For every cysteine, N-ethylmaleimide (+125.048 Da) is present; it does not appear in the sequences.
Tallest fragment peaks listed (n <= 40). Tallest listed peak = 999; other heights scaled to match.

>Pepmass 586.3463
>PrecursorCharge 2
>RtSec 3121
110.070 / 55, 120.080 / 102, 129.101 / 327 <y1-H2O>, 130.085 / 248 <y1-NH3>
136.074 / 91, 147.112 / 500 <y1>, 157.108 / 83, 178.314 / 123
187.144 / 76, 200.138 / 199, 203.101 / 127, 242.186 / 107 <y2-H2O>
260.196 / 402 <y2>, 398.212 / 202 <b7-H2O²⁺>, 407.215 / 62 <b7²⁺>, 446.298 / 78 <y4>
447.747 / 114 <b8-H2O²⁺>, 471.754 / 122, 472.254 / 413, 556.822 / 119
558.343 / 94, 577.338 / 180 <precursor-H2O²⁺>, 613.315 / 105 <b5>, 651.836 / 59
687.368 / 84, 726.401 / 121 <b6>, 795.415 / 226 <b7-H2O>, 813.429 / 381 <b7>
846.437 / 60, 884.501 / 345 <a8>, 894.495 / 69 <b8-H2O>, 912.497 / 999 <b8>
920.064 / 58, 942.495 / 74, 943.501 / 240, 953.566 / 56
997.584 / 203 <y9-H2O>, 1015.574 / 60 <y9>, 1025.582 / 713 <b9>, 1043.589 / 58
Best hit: RPEVMISVLK (confidence 99%)
Mods: none
Calculated monoisotopic mass: 1170.6795 Da
Mass error: -1.2 ppm
Cleavages seen: 6 of 9
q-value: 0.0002
Neutral mass: 1170.678 Da

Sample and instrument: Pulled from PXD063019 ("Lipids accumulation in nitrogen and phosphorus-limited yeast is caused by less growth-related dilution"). The study's record names Yarrowia lipolytica and Rhodotorula toruloides. Sample details: strain: IFO0880; material: cells; method: label-free data-dependent acquisition, Orbitrap Fusion Lumos. enzyme=trypsin. How were the ions fragmented? By HCD.